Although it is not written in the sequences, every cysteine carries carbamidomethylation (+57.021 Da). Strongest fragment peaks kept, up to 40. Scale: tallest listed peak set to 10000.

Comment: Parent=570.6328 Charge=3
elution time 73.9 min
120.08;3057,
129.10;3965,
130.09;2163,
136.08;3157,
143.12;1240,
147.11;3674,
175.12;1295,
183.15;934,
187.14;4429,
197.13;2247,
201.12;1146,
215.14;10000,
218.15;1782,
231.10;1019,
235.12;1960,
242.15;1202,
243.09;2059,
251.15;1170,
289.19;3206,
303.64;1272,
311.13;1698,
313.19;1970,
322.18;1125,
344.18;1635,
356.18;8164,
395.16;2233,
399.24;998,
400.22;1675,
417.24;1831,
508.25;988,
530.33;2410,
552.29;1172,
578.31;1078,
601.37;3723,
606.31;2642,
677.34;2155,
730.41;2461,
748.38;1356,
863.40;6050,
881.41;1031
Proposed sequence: ELMLHAADVEALQAAK - 99%
Mods: none | Molecular formula: C74H124N20O24S | Monoisotopic mass: 1708.8818 Da | Bond coverage: 8 of 15 | Protein: Nucleoprotein TPR (TPR, P12270) | Residues: 1085-1100 | Observed mass: 1708.877 Da | Residues whose order the peaks leave open: E1-D8
What each peak is: y1-H2O at 129.10, y1-NH3 at 130.09, y1 at 147.11, y2-NH3 at 201.12, a2 at 215.14, y2 at 218.15, internal LQ at 242.15, internal LH at 251.15, y3 at 289.19, internal ALQ at 313.19, internal LHA at 322.18, internal HAAD at 395.16, y4-H2O at 399.24, y4-NH3 at 400.22, y4 at 417.24, y5 at 530.33, y6 at 601.37, b5-H2O at 606.31, b6-H2O at 677.34, y7 at 730.41, b7-H2O at 748.38, b8-H2O at 863.40, b8 at 881.41

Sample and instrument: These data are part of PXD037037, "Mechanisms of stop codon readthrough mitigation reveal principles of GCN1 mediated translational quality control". The study's record names Caenorhabditis elegans and Homo sapiens. The sample was digested using trypsin. Peptides were fragmented with HCD and the spectra were recorded on Q Exactive HF.